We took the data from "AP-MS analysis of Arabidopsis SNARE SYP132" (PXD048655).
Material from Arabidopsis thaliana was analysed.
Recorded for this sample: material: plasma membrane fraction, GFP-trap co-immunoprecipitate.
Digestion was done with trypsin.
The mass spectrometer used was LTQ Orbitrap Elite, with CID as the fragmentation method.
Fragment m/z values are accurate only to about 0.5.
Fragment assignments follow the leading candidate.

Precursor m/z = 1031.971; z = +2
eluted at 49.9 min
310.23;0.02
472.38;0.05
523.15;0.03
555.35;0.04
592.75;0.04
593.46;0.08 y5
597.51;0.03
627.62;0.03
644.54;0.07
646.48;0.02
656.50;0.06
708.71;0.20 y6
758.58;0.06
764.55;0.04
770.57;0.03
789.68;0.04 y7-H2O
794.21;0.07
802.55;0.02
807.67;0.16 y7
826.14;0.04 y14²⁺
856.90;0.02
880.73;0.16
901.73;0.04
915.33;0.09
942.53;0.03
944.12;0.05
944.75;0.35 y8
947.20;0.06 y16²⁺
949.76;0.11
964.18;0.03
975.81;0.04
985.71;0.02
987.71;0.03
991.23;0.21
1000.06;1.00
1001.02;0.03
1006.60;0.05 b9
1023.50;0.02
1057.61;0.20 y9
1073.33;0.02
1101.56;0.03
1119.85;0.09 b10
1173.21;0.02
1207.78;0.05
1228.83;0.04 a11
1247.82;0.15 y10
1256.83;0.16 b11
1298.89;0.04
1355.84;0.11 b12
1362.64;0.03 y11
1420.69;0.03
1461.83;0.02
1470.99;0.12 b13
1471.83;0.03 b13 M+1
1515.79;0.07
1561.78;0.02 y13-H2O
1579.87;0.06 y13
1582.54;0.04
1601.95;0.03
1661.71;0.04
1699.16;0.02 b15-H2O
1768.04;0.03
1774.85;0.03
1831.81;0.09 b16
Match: AVELAGC(cam)DW(kyn)IHVDVM(ox)DGR (confidence 0.90)
Mods: carbamidomethylation on C7, oxidation to kynurenine on W9 and oxidation on M15 | Chemical formula: C86H135N25O30S2 | Calculated mass: 2061.9248 Da | Intensity explained: 42% | Bond coverage: 11 of 17 | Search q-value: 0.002 | Protein match: Ribulose-5-phosphate-3-epimerase, chloroplastic (RPE, Q9SAU2) | Protein positions: 78-95 | Organism: Arabidopsis thaliana | Observed mass: 2061.927 Da